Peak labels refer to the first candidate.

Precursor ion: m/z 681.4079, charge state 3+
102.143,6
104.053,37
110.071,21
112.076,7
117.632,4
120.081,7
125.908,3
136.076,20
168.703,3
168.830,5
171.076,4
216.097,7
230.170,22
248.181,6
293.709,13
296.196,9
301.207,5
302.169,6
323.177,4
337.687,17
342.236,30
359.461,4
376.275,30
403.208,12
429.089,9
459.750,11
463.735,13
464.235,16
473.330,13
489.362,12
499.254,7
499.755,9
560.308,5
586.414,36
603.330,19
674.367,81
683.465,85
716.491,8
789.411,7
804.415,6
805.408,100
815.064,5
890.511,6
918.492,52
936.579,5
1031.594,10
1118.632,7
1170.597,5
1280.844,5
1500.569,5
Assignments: y1 at 376.275; y2 at 489.362; y3 at 586.414; y3++ at 293.709; y4 at 683.465; y4++ at 342.236; b1 at 301.207; b4 at 603.330; b5 at 674.367; b6 at 805.408; b7 at 918.492; internal-TN at 216.097; immonium M at 104.053; whole tag at 230.170
ID: [TMT6plex]-ASTNAMLISAGLPPLK[TMT6plex]
Chance of being right: 99%
Modified residues: a TMT 6/10/11-plex tag on the N-terminus and a TMT 6/10/11-plex tag on K16
Formula: C86[13C]8H162N20[15N]2O25S
Precursor mass error: +0.4 ppm

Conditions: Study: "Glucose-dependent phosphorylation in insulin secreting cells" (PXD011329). The material is from Rattus norvegicus. Experimental condition: strain: INS-1E; material: cell lysate; medium: Krebs-Ringer bicarbonate HEPES buffer; multiplexed conditions: high glucose 16.7 mM and low glucose 2.5 mM at 5, 30 and 60 min. enzyme=trypsin. MS instrument: LTQ Orbitrap Elite.